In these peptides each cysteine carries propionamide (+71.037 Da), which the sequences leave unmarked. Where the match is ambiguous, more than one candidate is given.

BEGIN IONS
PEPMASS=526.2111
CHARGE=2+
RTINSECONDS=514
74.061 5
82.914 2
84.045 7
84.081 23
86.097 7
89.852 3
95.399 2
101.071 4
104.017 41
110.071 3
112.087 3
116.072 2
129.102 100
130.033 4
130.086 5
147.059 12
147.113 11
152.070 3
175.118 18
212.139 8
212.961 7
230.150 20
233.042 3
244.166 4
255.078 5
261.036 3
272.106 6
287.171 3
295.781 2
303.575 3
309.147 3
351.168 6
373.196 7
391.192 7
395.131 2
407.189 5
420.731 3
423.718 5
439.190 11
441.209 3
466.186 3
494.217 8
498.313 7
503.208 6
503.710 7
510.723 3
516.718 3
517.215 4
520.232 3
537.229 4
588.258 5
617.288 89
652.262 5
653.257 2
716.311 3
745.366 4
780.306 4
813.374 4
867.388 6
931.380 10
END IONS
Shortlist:
#1 CPQDADGM(+15.99)K 90%
PTMs: oxidation on M8
Matched intensity: 44%
Backbone bonds with an ion: 6 of 8
Source protein: Carboxylic ester hydrolase (CES2, A0AAA9SR03)
Stretches of unproven order: A5-D6, G7-M8
What each peak is:
147.113 y1
351.168 y3
537.229 y5
652.262 y6
439.190 y8^2
272.106 b2
129.102 y1-H2O
130.086 y1-NH3
230.150 y2-CH4SO
287.171 y3-CH4SO
588.258 y6-CH4SO
813.374 y8-CH4SO
407.189 y8-CH4SO^2
147.059 a1
494.217 precursor-CH4SO^2
517.215 precursor-H2O^2
84.045 Q-NH3 immonium
84.081 K-NH3 immonium
101.071 Q immonium

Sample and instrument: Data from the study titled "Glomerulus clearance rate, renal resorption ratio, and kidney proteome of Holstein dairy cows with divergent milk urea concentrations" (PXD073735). The biological material was derived from Bos taurus. Proteins were cut into peptides with trypsin. MS used: Q Exactive HF.